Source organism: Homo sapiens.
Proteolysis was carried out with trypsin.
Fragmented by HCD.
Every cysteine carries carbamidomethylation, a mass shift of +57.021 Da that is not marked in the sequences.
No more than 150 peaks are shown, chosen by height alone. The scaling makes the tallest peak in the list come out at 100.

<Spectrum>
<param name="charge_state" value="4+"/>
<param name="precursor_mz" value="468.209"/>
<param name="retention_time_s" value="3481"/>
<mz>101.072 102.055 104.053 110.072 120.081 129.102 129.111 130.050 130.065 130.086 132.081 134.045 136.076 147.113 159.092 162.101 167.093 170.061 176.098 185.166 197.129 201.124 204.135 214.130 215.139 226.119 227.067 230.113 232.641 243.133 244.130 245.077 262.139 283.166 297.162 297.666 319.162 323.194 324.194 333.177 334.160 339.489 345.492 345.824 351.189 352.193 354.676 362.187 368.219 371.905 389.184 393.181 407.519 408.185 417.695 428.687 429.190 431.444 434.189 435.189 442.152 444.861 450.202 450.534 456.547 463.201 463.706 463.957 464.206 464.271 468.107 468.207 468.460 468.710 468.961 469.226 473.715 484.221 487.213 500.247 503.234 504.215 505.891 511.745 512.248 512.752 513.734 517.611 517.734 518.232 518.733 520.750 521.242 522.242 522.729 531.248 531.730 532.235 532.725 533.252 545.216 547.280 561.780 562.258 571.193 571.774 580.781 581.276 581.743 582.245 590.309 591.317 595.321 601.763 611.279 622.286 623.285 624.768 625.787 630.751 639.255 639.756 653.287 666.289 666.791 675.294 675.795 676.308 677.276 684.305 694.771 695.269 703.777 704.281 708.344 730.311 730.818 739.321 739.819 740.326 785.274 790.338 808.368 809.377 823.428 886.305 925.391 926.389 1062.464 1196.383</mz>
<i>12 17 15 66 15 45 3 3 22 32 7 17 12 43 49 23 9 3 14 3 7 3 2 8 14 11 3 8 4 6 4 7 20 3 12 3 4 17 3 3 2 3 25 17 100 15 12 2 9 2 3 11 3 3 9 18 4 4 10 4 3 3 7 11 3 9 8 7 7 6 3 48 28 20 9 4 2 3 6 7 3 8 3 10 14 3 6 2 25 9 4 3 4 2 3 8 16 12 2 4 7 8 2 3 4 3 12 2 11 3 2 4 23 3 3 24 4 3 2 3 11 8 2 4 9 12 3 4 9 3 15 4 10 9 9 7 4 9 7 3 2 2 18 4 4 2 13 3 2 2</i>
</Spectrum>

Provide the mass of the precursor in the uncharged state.
1868.807 Da; that is (m/z − 1.00728) times 4.

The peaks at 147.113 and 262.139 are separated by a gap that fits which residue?
The residue mass of aspartate (D) is 115.027, which matches the gap of 115.026.

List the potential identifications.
{"RGHIEDCGHWTQMDK": "99%"}

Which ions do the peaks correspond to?
351.189 -> b3, 110.072 -> imm. H, 159.092 -> imm. W, 468.207 -> prec++++, 129.102 -> y1-H2O, 147.113 -> y1, 130.086 -> y1-NH3, 468.460 -> prec++++ isotope, 622.286 -> y5, 468.710 -> prec++++ 2nd isotope, 262.139 -> y2, 808.368 -> y6, 323.194 -> a3, 102.055 -> imm. E, 531.730 -> b9++, 352.193 -> b3 isotope, 104.053 -> imm. M, 694.771 -> y11-H2O++, 215.139 -> internal IE-CO, 176.098 -> b3++, 925.391 -> b8, 532.235 -> b9++ isotope, 675.294 -> b11++, 354.676 -> b6++, 101.072 -> imm. Q, 297.162 -> b5++, 581.743 -> y9++, 639.255 -> y10++, 393.181 -> y3, 450.534 -> b11+++, 703.777 -> y11++, 708.344 -> b6, 167.093 -> b3-H2O++, 463.201 -> b8++, 704.281 -> y11++ isotope, 468.961 -> prec++++ 3rd isotope, 739.321 -> b12++, 214.130 -> b2, 639.756 -> y10++ isotope, 463.706 -> b8++ isotope, 504.215 -> y4-NH3, 230.113 -> internal TQ, 464.206 -> prec-NH3++++ isotope, 463.957 -> prec-NH3++++, 739.819 -> b12++ isotope, 730.311 -> b12-H2O++, 245.077 -> internal ED, 243.133 -> internal IE, 464.271 -> b4, 666.289 -> b11-H2O++, 623.285 -> y5 isotope, 695.269 -> y11-H2O++ isotope, 232.641 -> b4++, 521.242 -> y4, 730.818 -> b12-H2O++ isotope, 244.130 -> y2-H2O, 809.377 -> y6 isotope, 926.389 -> b8 isotope, 624.768 -> b10++, 503.234 -> y4-H2O, 582.245 -> y9++ isotope, 675.795 -> b11++ isotope, 522.729 -> b9-H2O++, 333.177 -> b3-H2O, 227.067 -> internal ED-H2O, 630.751 -> y10-NH3++, 740.326 -> b12++ 2nd isotope, 297.666 -> b5++ isotope, 1062.464 -> b9, 522.242 -> y4 isotope, 334.160 -> b3-NH3